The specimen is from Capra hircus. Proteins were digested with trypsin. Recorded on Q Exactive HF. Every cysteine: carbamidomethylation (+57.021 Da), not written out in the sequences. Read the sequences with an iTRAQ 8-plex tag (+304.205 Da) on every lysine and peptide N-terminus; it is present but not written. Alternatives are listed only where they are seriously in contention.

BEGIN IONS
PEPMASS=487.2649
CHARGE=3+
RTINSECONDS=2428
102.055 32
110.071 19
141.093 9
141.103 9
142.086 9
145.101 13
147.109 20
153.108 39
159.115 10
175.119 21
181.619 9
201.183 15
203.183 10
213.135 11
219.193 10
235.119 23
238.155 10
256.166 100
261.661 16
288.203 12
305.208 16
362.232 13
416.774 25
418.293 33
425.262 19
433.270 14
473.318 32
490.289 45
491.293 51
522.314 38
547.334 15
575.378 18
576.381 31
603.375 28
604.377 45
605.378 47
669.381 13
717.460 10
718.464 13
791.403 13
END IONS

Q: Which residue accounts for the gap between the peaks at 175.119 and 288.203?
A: The spacing comes out at 113.084. That corresponds to leucine or isoleucine (L/I), residue mass 113.084.

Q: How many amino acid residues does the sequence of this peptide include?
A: It contains 9 residues.

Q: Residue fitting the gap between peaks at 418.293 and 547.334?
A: A difference of 129.041 is observed; it matches glutamate (E), residue mass 129.043.

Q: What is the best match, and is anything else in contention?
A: IEEDFPHIR
Probability correct: 0.99

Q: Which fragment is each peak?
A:
m/z 102.055: Imm-E
m/z 110.071: Imm-H
m/z 175.119: y1
m/z 213.135: y3++
m/z 261.661: y4++
m/z 288.203: y2
m/z 418.293: b1
m/z 425.262: y3
m/z 522.314: y4
m/z 547.334: b2
m/z 669.381: y5
m/z 791.403: b4

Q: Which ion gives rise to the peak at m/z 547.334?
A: m/z 547.334 is identified as b2, representing the first 2 residues (IE), charge 1+.

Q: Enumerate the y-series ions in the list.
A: y1, y2, y3, y4 and y5.

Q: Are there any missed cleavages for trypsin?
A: No site was missed.